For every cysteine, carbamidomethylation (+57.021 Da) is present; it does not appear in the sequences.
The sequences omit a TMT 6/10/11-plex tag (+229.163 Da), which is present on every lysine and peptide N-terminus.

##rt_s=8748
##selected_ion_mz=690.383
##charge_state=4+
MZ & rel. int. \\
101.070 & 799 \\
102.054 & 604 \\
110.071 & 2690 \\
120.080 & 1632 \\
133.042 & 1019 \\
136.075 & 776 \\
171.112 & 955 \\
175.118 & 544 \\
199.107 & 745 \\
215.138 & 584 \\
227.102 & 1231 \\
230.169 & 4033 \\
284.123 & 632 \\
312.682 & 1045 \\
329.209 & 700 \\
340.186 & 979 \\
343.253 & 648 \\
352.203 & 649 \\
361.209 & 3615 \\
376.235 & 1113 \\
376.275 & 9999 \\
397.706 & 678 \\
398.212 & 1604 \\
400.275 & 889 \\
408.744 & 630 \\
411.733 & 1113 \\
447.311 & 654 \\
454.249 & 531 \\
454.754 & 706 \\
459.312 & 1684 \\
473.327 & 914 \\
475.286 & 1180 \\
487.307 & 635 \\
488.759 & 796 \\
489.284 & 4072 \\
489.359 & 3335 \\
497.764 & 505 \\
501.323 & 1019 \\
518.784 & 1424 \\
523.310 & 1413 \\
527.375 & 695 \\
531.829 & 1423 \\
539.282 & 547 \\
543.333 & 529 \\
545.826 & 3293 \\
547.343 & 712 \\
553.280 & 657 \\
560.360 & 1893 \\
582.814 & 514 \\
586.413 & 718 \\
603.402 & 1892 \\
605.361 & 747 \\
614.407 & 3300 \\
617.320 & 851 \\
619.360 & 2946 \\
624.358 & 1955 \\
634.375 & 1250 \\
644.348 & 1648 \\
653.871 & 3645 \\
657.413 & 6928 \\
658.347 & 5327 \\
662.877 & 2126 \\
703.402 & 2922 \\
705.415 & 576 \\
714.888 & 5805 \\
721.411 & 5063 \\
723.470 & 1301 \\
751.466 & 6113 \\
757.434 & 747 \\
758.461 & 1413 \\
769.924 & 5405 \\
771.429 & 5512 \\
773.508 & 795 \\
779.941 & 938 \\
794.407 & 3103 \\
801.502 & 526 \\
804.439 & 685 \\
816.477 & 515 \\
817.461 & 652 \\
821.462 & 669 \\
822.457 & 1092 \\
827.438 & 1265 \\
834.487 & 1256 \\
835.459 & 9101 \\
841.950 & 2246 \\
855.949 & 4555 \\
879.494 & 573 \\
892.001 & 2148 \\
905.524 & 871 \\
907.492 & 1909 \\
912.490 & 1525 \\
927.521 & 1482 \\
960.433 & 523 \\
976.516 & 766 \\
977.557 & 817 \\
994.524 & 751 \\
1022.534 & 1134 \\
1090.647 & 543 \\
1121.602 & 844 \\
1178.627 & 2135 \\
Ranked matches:
  GITLHPELFSVDN[Deamidated]GLLTPTM[Oxidation]K: 98%
Modified residues: deamidation on N13 and oxidation on M20 | Elemental formula: C119[13C]8H206N26[15N]2O37S | Explained intensity: 56% | Backbone bonds with an ion: 17 of 20 | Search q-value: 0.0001 | Source protein: Long-chain-fatty-acid--CoA ligase (ACSL1, A0ABI7X0R7) | Residues: 681-701 | Taxon: Felis catus | Precursor neutral mass: 2757.503 Da | Order not shown by the fragments: G1-I2, P6-E7, V11-D12
Assignments:
- 376.275: y1
- 657.413: y4-CH4SO
- 751.466: b5
- 769.924: b12 2+
- 721.411: y4
- 855.949: b14 2+
- 489.284: b7 2+
- 230.169: cleaved tag
- 653.871: b10-H2O 2+
- 361.209: y4 2+
- 614.407: b4
- 545.826: b8 2+
- 619.360: b9 2+
- 703.402: y4-H2O
- 110.071: Imm-H
- 662.877: b10 2+
- 624.358: y3
- 560.360: y3-CH4SO
- 459.312: y2-CH4SO
- 120.080: Imm-F
- 912.490: b15 2+
- 523.310: y2
- 758.461: y5-CH4SO
- 723.470: a5
- 827.438: b13 2+
- 227.102: internal PE
- 376.235: b5 2+
- 411.733: y5 2+
- 822.457: y5
- 312.682: y3 2+
- 501.323: b3
- 340.186: internal PEL
- 171.112: internal GL
- 473.327: a3
- 400.275: b2
- 977.557: b7
- 199.107: internal TP
- 586.413: a4
- 329.209: y4-CH4SO 2+
- 352.203: y4-H2O 2+
- 102.054: Imm-E
- 215.138: internal IT
- 1090.647: b8

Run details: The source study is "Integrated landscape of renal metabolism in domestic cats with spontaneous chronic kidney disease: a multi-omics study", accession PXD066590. Source organism: Felis catus. Recorded for this sample: material: kidney cortex. Protein cleavage by trypsin. Analysis was carried out on Orbitrap Fusion Lumos.